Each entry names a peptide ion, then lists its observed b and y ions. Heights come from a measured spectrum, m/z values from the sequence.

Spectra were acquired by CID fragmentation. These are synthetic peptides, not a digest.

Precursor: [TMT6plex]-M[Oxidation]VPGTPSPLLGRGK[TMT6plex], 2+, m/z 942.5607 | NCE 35
Mz: 376.2757 int: 17 ion: y1
Mz: 377.2056 int: 17 ion: b1
Mz: 476.2740 int: 33 ion: b2
Mz: 704.9273 int: 50 ion: y12^2
Mz: 754.4615 int: 33 ion: y13^2
Mz: 915.4807 int: 33 ion: b7
Mz: 969.6407 int: 17 ion: y7
Mz: 1153.7255 int: 50 ion: y9
Mz: 1408.8474 int: 100 ion: y12

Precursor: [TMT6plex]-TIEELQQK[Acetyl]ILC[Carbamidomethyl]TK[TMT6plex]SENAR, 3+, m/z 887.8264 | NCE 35
Mz: 331.2179 int: 18 ion: b1
Mz: 360.1990 int: 19 ion: y3
Mz: 444.3019 int: 20 ion: b2
Mz: 467.2694 int: 7 ion: y6^2
Mz: 489.2416 int: 10 ion: y4
Mz: 517.7932 int: 9 ion: y7^2
Mz: 573.3445 int: 53 ion: b3
Mz: 576.2736 int: 35 ion: y5
Mz: 597.8085 int: 23 ion: y8^2
Mz: 621.3506 int: 100 ion: b8^2
Mz: 654.3506 int: 42 ion: y9^2
Mz: 677.8926 int: 5 ion: b9^2
Mz: 702.3871 int: 98 ion: b4
Mz: 710.8926 int: 23 ion: y10^2
Mz: 734.4346 int: 4 ion: b10^2
Mz: 795.9454 int: 37 ion: y11^2
Mz: 814.4500 int: 9 ion: b11^2
Mz: 815.4712 int: 60 ion: b5
Mz: 859.9747 int: 50 ion: y12^2
Mz: 864.9738 int: 16 ion: b12^2
Mz: 924.0040 int: 15 ion: y13^2
Mz: 933.5315 int: 25 ion: y6
Mz: 943.5298 int: 59 ion: b6
Mz: 980.5460 int: 90 ion: y14^2
Mz: 1034.5792 int: 35 ion: y7
Mz: 1043.6028 int: 31 ion: b13^2
Mz: 1045.0673 int: 45 ion: y15^2
Mz: 1071.5884 int: 54 ion: b7
Mz: 1087.1188 int: 15 ion: b14^2
Mz: 1109.5886 int: 67 ion: y16^2
Mz: 1151.6400 int: 28 ion: b15^2
Mz: 1166.1306 int: 88 ion: y17^2
Mz: 1194.6099 int: 79 ion: y8
Mz: 1208.6615 int: 38 ion: b16^2
Mz: 1241.6938 int: 32 ion: b8
Mz: 1244.1801 int: 76 ion: b17^2
Mz: 1307.6938 int: 73 ion: y9
Mz: 1354.7780 int: 28 ion: b9
Mz: 1420.7780 int: 35 ion: y10
Mz: 1467.8621 int: 14 ion: b10
Mz: 1590.8835 int: 10 ion: y11
Mz: 1627.8927 int: 3 ion: b11
Mz: 1718.9420 int: 6 ion: y12
Mz: 1728.9403 int: 3 ion: b12

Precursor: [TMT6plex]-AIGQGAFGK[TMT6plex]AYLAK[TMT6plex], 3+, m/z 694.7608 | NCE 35
Mz: 301.2073 int: 25 ion: b1
Mz: 376.2757 int: 18 ion: y1
Mz: 414.2914 int: 23 ion: b2
Mz: 447.3128 int: 31 ion: y2
Mz: 471.3128 int: 6 ion: b3
Mz: 560.3969 int: 28 ion: y3
Mz: 576.3813 int: 7 ion: y6^2
Mz: 599.3714 int: 14 ion: b4
Mz: 604.8920 int: 31 ion: y7^2
Mz: 644.8925 int: 50 ion: b9^2
Mz: 656.3929 int: 9 ion: b5
Mz: 678.4262 int: 22 ion: y8^2
Mz: 680.4111 int: 48 ion: b10^2
Mz: 713.9448 int: 7 ion: y9^2
Mz: 723.4603 int: 37 ion: y4
Mz: 727.4300 int: 19 ion: b6
Mz: 742.4555 int: 20 ion: y10^2
Mz: 761.9427 int: 42 ion: b11^2
Mz: 794.4974 int: 33 ion: y5
Mz: 806.4848 int: 10 ion: y11^2
Mz: 818.4848 int: 60 ion: b12^2
Mz: 834.9955 int: 100 ion: y12^2
Mz: 854.0034 int: 35 ion: b13^2
Mz: 874.4984 int: 11 ion: b7
Mz: 891.5375 int: 77 ion: y13^2
Mz: 931.5199 int: 3 ion: b8
Mz: 1208.7767 int: 3 ion: y7
Mz: 1355.8451 int: 1 ion: y8
Mz: 1359.8149 int: 1 ion: b10
Mz: 1483.9037 int: 1 ion: y10
Mz: 1522.8782 int: 2 ion: b11
Mz: 1635.9623 int: 2 ion: b12